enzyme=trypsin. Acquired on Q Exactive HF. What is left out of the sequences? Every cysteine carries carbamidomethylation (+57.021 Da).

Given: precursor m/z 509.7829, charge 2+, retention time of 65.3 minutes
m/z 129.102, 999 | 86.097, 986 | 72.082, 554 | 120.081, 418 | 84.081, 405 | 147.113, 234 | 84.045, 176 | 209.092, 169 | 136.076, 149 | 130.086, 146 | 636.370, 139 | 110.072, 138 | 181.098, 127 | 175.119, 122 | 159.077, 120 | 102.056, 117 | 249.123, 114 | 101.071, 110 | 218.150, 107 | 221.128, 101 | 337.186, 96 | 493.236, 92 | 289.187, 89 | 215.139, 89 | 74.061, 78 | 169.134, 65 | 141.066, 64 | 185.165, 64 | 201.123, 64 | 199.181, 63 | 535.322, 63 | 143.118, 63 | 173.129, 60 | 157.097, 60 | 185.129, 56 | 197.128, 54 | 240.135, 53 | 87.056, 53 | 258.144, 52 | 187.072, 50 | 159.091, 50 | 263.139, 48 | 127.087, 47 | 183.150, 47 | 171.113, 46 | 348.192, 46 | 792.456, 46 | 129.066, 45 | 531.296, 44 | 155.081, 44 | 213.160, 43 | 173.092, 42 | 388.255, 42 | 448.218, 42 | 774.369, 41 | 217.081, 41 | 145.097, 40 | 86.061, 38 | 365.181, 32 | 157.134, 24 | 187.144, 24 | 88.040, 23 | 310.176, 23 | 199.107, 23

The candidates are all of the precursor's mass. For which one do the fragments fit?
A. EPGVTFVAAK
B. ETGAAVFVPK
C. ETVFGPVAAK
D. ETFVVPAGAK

A, peptide EPGVTFVAAK. Totals of matched b and y ions: 7 for A, 1 for B, 4 for C and 2 for D.

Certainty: 99%
Fragment matches: y1 at 147.113 | y2 at 218.150 | y3 at 289.187 | y4 at 388.255 | y5 at 535.322 | y6 at 636.370 | y8 at 792.456 | y1-H2O at 129.102 | y1-NH3 at 130.086 | y2-NH3 at 201.123 | y6-NH3++ at 310.176 | b2-H2O at 209.092 | b4-H2O at 365.181 | a1 at 102.056 | a2 at 199.107 | internal-GVT-H2O at 240.135 | internal-GVT at 258.144 | internal-VTF at 348.192 | imm. V at 72.082 | imm. T at 74.061 | imm. E-H2O at 84.045 | imm. K-NH3 at 84.081 | imm. F at 120.081